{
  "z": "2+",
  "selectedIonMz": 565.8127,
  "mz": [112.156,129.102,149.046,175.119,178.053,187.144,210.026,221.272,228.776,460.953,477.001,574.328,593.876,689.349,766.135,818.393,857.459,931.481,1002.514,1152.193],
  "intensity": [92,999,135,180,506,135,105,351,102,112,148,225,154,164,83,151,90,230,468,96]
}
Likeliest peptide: KALEDAGATVR
Probability correct: 0.99
PTMs: none
Formula: C47H83N15O17
Intensity explained: 31%
Cleavages seen: 6 of 10
Explained peaks: 175.119: y_1, 574.328: y_6, 689.349: y_7, 818.393: y_8, 931.481: y_9, 1002.514: y_10

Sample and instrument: Digestion protease: trypsin. The mass spectrometer used for acquisition was Orbitrap Fusion. Fragment m/z values are singly charged equivalents where a charge could be assigned, and as recorded otherwise.